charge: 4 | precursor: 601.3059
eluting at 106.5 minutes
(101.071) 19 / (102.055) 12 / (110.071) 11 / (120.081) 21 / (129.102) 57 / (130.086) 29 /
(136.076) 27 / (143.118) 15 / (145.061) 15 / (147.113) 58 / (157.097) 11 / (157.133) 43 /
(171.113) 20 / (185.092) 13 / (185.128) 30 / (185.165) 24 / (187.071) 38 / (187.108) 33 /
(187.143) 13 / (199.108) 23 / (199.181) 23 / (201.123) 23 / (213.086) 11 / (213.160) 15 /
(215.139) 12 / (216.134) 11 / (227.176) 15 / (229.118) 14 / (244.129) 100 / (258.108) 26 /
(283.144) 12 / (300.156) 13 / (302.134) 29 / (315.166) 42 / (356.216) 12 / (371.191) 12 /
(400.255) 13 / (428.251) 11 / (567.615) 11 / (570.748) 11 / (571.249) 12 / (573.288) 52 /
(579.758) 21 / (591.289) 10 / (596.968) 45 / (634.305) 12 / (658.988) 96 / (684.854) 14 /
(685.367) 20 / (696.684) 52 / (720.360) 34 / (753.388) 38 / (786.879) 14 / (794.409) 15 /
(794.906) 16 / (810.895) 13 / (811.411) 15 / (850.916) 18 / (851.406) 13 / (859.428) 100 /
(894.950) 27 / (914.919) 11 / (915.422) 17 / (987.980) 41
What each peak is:
147.11,y1
684.85,y12++
753.39,y13++
810.90,y14++
859.43,y15++
573.29,y15+++
894.95,y16++
596.97,y16+++
987.98,y18++
658.99,y18+++
696.68,y19+++
720.36,y20+++
145.06,b2
244.13,b3
315.17,b4
428.25,b5
129.10,y1-H2O
130.09,y1-NH3
850.92,y15-NH3++
216.13,a3
400.26,a5
143.12,VA-CO internal
157.10,GV internal
157.13,AL-CO internal
171.11,VA internal
185.09,PD-CO internal
185.13,AL internal
187.07,GE internal
201.12,SL internal
213.09,PD internal
258.11,GEA internal
300.16,LGE internal
371.19,ALGE internal
101.07,Q immonium
102.06,E immonium
110.07,H immonium
136.08,Y immonium
Best candidate: SGVALGEAPDHSYESLRVTSAQK
Est. probability: 0.90
PTMs: none | Elemental formula: C102H164N30O37 | Calculated mass: 2401.1874 Da | Error: +3.0 ppm | Explained intensity: 73% | Bond coverage: 10 of 22 | From protein: Delta(3,5)-Delta(2,4)-dienoyl-CoA isomerase, mitochondrial (ECH1, Q13011) | Location: 43-65 | Taxon: Homo sapiens | Order not shown by the fragments: S1-G2, G6-E7, S12-Q22

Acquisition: The sample was sourced from Homo sapiens. The sample: material: colorectal tissue, microdissected cells (FFPE); clinical group: cancer. Fragmentation used: HCD.